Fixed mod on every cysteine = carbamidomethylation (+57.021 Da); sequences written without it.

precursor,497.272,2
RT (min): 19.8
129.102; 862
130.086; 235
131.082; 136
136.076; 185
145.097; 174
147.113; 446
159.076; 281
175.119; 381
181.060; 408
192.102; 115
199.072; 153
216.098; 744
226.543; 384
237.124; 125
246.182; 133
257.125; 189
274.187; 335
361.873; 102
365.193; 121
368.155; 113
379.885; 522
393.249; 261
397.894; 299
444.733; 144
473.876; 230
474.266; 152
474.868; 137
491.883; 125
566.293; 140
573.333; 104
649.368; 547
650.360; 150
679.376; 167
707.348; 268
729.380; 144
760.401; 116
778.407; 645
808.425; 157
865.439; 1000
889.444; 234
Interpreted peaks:
  175.119 y1
  274.187 y2
  566.293 y4
  679.376 y5
  808.425 y6
  865.439 y7
  136.076 imm(Y)
First choice: KGELYEVR
Reliability: confident, 99%
Runners-up: none
PTMs: none
Chemical formula: C44H72N12O14
Calculated mass: 992.5291 Da
Intensity explained: 21%
Bond coverage: 6 of 7
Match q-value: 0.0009
Protein match: Glucose-methanol-choline oxidoreductase N-terminal domain-containing protein (FOMPIDRAFT_158549, S8ER84)
Residues: 213-220
Observed mass: 992.529 Da
Residues whose order the peaks leave open: Y5-E6

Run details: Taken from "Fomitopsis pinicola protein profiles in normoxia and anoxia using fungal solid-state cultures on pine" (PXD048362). The sample was sourced from Fomitopsis pinicola. The proteins underwent trypsin digestion. The instrument in this experiment was Orbitrap Exploris 480.